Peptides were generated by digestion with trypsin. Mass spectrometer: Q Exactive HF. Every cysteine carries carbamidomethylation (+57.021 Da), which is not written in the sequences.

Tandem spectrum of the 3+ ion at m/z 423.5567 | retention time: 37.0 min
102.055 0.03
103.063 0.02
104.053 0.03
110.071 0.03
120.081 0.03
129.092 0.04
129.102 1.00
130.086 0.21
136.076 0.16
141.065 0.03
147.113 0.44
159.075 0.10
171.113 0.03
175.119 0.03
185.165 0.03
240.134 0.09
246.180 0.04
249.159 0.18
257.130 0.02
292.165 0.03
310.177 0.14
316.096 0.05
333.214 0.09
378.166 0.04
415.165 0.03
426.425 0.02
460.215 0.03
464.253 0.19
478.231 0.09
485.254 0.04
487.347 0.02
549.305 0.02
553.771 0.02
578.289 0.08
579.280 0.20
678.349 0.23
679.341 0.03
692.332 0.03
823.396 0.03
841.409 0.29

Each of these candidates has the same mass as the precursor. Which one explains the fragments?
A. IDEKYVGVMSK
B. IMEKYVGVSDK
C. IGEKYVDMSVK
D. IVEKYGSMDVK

Selected: C, IGEKYVDMSVK. Tally of matched b and y ions: 3 for A, 2 for B, 10 for C and 4 for D.

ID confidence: secure, 99%
Fragment matches: 102.055 [imm E], 104.053 [imm M], 129.102 [y1-H2O], 130.086 [y1-NH3], 136.076 [imm Y], 147.113 [y1], 171.113 [b2], 246.180 [y2], 292.165 [internal-KY], 333.214 [y3], 378.166 [internal-YVD], 460.215 [b8-NH3++], 464.253 [y4], 478.231 [internal-GEKY], 485.254 [y8++], 578.289 [y10++], 579.280 [y5], 678.349 [y6], 823.396 [y7-H2O], 841.409 [y7]